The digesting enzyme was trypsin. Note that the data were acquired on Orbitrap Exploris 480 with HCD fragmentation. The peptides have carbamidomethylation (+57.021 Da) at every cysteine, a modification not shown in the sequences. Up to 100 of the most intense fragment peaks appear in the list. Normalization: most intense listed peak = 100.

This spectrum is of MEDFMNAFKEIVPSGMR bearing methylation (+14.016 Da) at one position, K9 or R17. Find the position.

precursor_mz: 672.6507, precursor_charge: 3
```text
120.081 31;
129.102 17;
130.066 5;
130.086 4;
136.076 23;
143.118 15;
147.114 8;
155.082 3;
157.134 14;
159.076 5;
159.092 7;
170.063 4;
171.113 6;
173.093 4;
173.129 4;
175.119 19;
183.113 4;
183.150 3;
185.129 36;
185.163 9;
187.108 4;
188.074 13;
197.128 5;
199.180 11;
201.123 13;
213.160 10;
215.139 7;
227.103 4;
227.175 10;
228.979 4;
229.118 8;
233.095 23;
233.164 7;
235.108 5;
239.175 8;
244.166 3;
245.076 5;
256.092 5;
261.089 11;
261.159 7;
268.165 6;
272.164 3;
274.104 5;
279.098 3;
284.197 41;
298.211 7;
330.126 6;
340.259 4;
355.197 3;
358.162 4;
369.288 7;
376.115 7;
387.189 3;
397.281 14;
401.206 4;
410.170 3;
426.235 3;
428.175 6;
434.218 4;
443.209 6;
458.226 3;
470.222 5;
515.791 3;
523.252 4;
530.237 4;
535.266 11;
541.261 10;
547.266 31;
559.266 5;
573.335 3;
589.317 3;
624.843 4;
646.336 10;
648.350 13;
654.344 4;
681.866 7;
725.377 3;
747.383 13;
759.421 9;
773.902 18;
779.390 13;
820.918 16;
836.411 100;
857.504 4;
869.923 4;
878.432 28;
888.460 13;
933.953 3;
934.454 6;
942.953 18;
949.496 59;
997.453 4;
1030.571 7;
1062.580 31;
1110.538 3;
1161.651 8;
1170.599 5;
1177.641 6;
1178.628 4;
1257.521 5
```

Ion evidence (y1 at 175.119, y5 at 547.266 and y8 at 888.460) fits K9, not R17. Site: K9. Peptide: MEDFMNAFK(me)EIVPSGMR.

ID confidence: highly likely
Fragment matches: imm(F) at 120.081, y1 at 175.119, a2 at 233.095, b2 at 261.089, b3 at 376.115, y9++ at 515.791, y5-NH3 at 530.237, y5 at 547.266, y11++ at 624.843, y6 at 646.336, y12++ at 681.866, y13++ at 747.383, y7 at 759.421, y14++ at 820.918, y15-NH3++ at 869.923, y15++ at 878.432, y8 at 888.460, y16-H2O++ at 933.953, y16-H2O++ iso1 at 934.454, y16++ at 942.953, y9 at 1030.571, y10 at 1177.641, b10 at 1257.521